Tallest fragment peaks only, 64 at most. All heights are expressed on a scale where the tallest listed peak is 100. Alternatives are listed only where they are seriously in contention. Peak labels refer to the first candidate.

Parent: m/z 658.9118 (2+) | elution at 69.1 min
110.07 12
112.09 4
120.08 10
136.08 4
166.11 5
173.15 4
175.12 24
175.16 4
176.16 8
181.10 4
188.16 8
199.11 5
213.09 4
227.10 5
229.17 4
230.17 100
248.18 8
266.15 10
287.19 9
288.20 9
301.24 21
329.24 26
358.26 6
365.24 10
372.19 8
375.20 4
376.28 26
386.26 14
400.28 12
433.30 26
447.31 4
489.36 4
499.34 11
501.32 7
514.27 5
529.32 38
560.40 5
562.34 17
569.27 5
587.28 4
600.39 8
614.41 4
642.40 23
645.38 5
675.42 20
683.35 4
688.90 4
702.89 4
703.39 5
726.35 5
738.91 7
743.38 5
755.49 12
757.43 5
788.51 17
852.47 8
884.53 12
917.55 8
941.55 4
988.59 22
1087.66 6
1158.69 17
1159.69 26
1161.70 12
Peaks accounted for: [(376.28, "y1 +K(tmt)"), (489.36, "y2 +I"), (560.40, "y3 +A"), (675.42, "y4 +D"), (788.51, "y5 +L"), (287.19, "b1 +(tmt)-G"), (529.32, "b3 +EL"), (642.40, "b4 +L"), (757.43, "b5 +D"), (941.55, "b7 +AI"), (358.26, "y1-H2O"), (501.32, "a3"), (614.41, "a4"), (230.17, "whole tag")]
Match: (tmt)-GELLDAIK(tmt) (high, 90%) or (tmt)-GLELDAIK(tmt) (very low, 10%)
The order of two neighbouring residues is in doubt.
Chemical formula: C54[13C]8H107N11[15N]2O17 | Theoretical neutral mass: 1315.8117 Da | Share of listed intensity explained: 37% | Order not shown by the fragments: E2-L3

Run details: In terms of species, the sample is from Equus caballus. Experimental condition: strain: Warmblood; material: gluteus medius muscle; mixed groups: myofibrillar myopathy and control horses in one TMT10 set; extract: RIPA buffer protein extract, tryptic peptides. The proteins had been digested by trypsin. The data come from Q Exactive HF.